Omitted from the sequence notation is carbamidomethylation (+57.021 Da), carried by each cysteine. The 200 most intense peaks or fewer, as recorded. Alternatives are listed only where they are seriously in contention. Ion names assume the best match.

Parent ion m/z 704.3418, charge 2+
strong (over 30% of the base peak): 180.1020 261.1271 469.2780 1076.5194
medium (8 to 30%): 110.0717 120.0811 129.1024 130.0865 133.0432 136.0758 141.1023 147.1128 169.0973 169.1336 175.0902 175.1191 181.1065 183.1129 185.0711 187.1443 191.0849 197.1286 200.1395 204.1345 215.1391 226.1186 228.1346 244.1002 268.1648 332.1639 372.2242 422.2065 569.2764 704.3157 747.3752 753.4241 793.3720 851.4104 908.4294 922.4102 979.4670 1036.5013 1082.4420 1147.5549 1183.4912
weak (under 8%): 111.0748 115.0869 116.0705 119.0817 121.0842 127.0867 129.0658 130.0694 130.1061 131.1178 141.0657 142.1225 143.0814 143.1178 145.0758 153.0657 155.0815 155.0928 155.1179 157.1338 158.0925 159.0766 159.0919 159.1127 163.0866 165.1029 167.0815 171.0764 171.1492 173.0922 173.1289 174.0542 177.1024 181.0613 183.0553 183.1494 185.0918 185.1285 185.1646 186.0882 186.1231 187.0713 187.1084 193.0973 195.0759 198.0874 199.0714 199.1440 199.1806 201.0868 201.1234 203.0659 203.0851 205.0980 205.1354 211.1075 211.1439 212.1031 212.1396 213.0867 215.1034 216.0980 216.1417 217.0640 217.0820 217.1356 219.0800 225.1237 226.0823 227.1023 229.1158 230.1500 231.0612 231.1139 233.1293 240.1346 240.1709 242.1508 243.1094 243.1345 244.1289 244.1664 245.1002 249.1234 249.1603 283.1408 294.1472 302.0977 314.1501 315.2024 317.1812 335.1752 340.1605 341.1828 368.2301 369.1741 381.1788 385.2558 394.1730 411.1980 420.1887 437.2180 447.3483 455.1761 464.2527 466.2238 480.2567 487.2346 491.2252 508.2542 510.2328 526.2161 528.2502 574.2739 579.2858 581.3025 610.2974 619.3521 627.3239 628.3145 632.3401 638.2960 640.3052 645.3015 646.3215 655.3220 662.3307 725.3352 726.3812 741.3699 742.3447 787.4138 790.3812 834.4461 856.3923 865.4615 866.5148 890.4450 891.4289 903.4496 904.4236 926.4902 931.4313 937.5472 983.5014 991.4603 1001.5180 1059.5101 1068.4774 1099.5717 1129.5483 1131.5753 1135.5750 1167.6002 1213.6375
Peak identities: 147.1128 -> y1 +K, 204.1345 -> y2 +G, 335.1752 -> y3 +M, 422.2065 -> y4 +S, 569.2764 -> y5 +F, 851.4104 -> y8 +PNA, 908.4294 -> y9 +G, 979.4670 -> y10 +A, 1076.5194 -> y11 +P, 1147.5549 -> y12 +A, 261.1271 -> b2 +LM[Oxidation], 332.1639 -> b3 +A, 129.1024 -> y1-18, 130.0865 -> y1-17, 186.1231 -> y2-18, 187.1084 -> y2-17, 1129.5483 -> y12-18, 197.1286 -> b2-64, 268.1648 -> b3-64, 314.1501 -> b3-18, 233.1293 -> a2, 226.1186 -> int(PAG), 240.1346 -> int(APA), 283.1408 -> int(PNA), 340.1605 -> int(AGPN), 420.1887 -> int(NAFS), 508.2542 -> int(PAGPNA), 120.0811 -> immonium F, 121.0842 -> immonium F iso1, 130.1061 -> y1-18 iso1, 205.1354 -> y2 iso1
Ranked matches:
* LM[Oxidation]APAGPNAFSMGK: near certain
Molecular formula: C61H98N16O18S2
Precursor error: +0.3 ppm
Intensity explained: 33%
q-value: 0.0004

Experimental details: The study covers Spodoptera frugiperda and Trichoplusia ni. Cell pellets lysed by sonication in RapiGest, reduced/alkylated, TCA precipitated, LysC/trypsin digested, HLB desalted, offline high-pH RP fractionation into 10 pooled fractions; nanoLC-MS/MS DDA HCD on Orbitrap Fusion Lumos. The sample: strain: Sf21; material: cells; extract: tryptic peptides, high pH reversed-phase prefractionated; method: MaxQuant Andromeda peak list, HCD FTMS. Proteins were cut into peptides with trypsin. Multiply charged fragments may be listed at their singly charged m/z, since the data were charge-deconvoluted.